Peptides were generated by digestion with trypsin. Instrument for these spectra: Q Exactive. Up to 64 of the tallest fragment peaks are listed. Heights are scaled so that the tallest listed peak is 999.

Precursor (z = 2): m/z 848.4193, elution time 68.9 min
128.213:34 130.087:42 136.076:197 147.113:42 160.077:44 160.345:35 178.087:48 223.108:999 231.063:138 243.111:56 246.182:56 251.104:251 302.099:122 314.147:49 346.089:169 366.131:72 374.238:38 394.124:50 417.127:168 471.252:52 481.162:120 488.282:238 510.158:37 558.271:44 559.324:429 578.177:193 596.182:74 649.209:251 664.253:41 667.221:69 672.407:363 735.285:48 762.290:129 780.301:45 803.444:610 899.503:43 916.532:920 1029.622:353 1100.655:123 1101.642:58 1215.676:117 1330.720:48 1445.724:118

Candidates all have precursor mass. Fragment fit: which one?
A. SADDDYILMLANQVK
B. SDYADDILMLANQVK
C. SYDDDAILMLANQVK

C, that is, SYDDDAILMLANQVK. Matching b and y ions: 11 for A, 13 for B and 19 for C.

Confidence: high
Peak identities: 130.087 [y1-NH3] | 136.076 [imm Y] | 147.113 [y1] | 223.108 [a2] | 231.063 [internal DD] | 243.111 [internal NQ] | 246.182 [y2] | 251.104 [b2] | 302.099 [internal DDA] | 314.147 [internal ANQ] | 346.089 [internal DDD] | 366.131 [b3] | 374.238 [y3] | 394.124 [internal YDD] | 417.127 [internal DDDA] | 471.252 [y4-NH3] | 481.162 [b4] | 488.282 [y4] | 559.324 [y5] | 578.177 [b5-H2O] | 596.182 [b5] | 649.209 [b6-H2O] | 667.221 [b6] | 672.407 [y6] | 762.290 [b7-H2O] | 780.301 [b7] | 803.444 [y7] | 899.503 [y8-NH3] | 916.532 [y8] | 1029.622 [y9] | 1100.655 [y10] | 1215.676 [y11] | 1330.720 [y12] | 1445.724 [y13]